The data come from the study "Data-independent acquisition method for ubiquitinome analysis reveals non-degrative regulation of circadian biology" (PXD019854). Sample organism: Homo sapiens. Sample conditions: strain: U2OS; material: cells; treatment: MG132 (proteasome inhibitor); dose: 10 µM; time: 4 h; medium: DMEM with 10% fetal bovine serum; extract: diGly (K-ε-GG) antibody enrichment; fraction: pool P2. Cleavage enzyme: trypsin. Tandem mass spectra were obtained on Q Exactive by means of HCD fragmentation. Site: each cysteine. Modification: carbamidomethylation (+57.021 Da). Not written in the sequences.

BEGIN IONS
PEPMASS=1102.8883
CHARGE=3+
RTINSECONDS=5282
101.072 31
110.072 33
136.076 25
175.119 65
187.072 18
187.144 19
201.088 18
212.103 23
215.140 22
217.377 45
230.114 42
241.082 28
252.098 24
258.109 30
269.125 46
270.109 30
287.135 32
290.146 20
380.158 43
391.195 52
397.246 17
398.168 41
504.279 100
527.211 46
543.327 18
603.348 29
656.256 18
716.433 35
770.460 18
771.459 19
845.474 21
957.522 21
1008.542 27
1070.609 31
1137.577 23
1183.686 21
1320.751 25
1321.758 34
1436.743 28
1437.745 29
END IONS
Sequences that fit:
  EGTQEEAASTLLLAEAQQGK[+114.0429]EYELVLTDR (confidence 90%)
Mods: a diglycine remnant of ubiquitin on K20
Chemical formula: C140H228N38O54
Theoretical neutral mass: 3305.6263 Da
Explained intensity: 70%
Protein: GH3 domain-containing protein (GHDC, Q8N2G8)
Stretches of unproven order: E1-G2, T3-Q18, G19-K20
Matched peaks:
| m/z | ion |
|---|---|
| 101.072 | imm Q |
| 136.076 | imm Y |
| 175.119 | y(1) |
| 187.072 | b(2) |
| 187.144 | internal TL-CO |
| 201.088 | internal EA |
| 212.103 | internal TQ-H2O |
| 215.140 | internal TL |
| 230.114 | internal TQ |
| 258.109 | internal QE |
| 269.125 | internal GTQ-H2O |
| 270.109 | b(3)-H2O |
| 287.135 | internal GTQ |
| 290.146 | y(2) |
| 391.195 | y(3) |
| 398.168 | b(4)-H2O |
| 504.279 | y(4) |
| 527.211 | b(5)-H2O |
| 603.348 | y(5) |
| 656.256 | b(6)-H2O |
| 716.433 | y(6) |
| 845.474 | y(7) |
| 1008.542 | y(8) |
| 1137.577 | y(9) |
| 1436.743 | y(11) |
| 1437.745 | y(11) isotope |